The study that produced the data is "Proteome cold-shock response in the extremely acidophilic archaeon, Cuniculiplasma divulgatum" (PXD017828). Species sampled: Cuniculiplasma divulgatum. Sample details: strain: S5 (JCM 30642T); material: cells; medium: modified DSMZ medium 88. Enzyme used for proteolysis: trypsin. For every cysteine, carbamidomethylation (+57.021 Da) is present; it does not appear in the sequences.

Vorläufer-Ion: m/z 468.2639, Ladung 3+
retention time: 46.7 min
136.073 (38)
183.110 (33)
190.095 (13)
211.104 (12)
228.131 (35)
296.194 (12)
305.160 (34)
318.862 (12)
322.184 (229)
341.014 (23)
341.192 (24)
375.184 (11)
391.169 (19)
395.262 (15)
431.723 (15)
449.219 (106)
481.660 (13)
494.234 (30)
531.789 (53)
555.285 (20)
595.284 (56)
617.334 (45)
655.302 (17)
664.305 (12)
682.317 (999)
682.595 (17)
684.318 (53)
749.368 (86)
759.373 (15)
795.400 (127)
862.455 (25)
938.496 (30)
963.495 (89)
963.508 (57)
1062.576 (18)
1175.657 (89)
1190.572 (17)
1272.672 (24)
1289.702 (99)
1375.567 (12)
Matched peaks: 341.192: y(3); 555.285: y(5); 749.368: y(7); 375.184: y(7)(2+); 862.455: y(8); 431.723: y(8)(2+); 963.495: y(9); 531.789: y(10)(2+); 1175.657: y(11); 1289.702: y(12); 228.131: b(2); 1062.576: b(10); 1272.672: y(12)-17; 211.104: b(2)-17
Peptide call: INLVTIGHVDHGK, very high
Intensity explained: 23%
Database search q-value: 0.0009
Source protein: Elongation factor 1-alpha (tuf, A0A1N5VKZ6)
Species: Cuniculiplasma divulgatum
Measured neutral mass: 1401.770 Da
Termini: one end was not made by the enzyme
Residues whose order the peaks leave open: G7-H8, V9-D10, H11-K13